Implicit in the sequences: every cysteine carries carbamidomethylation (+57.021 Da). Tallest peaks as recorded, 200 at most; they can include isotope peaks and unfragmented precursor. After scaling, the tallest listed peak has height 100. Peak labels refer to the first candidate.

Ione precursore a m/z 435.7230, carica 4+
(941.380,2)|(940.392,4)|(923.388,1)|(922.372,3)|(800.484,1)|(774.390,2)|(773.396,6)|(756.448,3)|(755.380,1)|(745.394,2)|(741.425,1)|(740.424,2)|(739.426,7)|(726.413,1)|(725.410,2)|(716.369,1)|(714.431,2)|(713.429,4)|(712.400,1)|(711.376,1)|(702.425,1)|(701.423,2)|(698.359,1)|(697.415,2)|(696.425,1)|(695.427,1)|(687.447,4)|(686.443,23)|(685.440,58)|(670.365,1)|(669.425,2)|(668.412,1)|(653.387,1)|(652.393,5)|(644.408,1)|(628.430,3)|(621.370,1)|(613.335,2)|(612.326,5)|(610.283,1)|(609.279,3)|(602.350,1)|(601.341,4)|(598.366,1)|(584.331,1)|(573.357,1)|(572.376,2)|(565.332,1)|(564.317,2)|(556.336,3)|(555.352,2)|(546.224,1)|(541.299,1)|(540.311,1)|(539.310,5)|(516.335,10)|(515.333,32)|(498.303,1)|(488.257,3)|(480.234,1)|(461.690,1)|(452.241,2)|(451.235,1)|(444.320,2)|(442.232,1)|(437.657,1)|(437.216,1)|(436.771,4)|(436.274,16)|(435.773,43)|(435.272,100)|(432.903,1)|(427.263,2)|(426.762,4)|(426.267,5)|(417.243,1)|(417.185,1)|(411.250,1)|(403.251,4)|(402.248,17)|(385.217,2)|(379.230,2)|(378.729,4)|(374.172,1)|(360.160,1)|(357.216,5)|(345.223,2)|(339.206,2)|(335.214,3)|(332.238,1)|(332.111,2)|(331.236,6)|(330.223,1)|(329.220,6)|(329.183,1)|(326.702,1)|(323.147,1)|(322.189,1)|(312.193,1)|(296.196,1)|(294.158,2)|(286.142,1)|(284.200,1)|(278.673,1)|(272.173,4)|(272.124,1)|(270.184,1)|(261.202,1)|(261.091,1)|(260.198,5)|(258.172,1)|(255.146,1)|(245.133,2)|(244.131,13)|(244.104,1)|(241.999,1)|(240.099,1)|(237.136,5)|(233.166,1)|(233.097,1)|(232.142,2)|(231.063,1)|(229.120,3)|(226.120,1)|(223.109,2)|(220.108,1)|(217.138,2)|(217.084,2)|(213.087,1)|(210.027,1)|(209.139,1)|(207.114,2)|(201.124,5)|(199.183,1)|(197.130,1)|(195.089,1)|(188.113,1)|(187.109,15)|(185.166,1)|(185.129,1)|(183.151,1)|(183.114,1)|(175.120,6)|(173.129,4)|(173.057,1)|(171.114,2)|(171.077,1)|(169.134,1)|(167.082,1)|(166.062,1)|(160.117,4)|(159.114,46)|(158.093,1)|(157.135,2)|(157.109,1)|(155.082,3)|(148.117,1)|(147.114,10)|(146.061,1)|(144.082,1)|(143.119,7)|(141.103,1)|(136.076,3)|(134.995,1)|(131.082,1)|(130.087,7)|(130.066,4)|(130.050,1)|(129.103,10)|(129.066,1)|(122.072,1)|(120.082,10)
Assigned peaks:
ion	m/z
y1 +K	147.11
y2 +I	260.20
y3 +A	331.24
y4 +I	444.32
y5 +Q	572.38
y6 +E	701.42
b2 +VH	237.14
b3 +G	294.16
b4 +W	480.23
b5 +E	609.28
b8 +TDD	940.39
y1-H2O	129.10
y1-NH3	130.09
y5-NH3	555.35
b8-H2O	922.37
b8-H2O^2	461.69
a2	209.14
a4	452.24
y1 13C	148.12
y2 13C	261.20
y3 13C	332.24
b5 13C	610.28
y6 13C	702.43
Potential peptides:
* VHGWETDDVEQIAIK - probable
Molecular formula: C77H118N20O26; Monoisotopic mass: 1738.8526 Da; Error: +5.9 ppm; Explained intensity: 10%; Bond coverage: 11 of 14

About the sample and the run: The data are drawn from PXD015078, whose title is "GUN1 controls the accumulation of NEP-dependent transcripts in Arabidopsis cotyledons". Derived from Arabidopsis thaliana. Proteins were digested with trypsin. The mass spectrometer was Q Exactive.